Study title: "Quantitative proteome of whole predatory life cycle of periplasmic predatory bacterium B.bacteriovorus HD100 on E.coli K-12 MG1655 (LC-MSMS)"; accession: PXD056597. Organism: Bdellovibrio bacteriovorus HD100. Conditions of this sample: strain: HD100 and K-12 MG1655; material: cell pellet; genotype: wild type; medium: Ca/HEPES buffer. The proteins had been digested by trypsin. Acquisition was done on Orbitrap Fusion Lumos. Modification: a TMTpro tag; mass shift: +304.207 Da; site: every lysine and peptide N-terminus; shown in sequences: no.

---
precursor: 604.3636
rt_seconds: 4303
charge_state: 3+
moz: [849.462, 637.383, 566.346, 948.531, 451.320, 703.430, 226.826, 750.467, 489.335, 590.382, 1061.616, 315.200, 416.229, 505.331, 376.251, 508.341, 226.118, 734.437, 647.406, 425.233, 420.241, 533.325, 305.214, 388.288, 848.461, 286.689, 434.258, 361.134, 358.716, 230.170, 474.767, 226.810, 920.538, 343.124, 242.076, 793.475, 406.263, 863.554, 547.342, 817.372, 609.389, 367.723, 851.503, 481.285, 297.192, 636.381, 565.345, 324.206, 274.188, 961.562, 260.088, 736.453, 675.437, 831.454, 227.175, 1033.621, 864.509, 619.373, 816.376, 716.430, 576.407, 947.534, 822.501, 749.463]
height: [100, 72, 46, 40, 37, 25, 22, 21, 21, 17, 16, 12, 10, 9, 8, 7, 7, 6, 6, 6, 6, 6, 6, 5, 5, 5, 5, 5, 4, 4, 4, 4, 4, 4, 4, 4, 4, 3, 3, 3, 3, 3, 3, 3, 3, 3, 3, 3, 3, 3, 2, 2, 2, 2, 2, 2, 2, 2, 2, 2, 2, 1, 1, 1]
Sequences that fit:
- ALTGSDVLIADK (high, 99%)
Modified residues: only the fixed ones
Theoretical neutral mass: 1810.0697 Da
Cleavages seen: 11 of 11
Taxon: Bdellovibrio bacteriovorus
Residues whose order the peaks leave open: none
Peak identities: 849.462 b6, 637.383 y3, 566.346 y2, 948.531 b7, 451.320 y1, 750.467 y4, 489.335 b2, 590.382 b3, 1061.616 b8, 376.251 b1, 734.437 b5, 647.406 b4, 305.214 cleaved tag, 361.134 int(TGSD), 920.538 a7, 242.076 int(GSD-H2O), 863.554 y5, 260.088 int(GSD), 831.454 b6-H2O, 227.175 int(LI), 1033.621 a8, 619.373 y3-H2O, 716.430 b5-H2O
Looks chimeric with: EVAVFPAGVADK [z=3] - 533.325 b2, 703.430 b4, 736.453 y4, 793.475 y5, 864.509 y6, 961.562 y7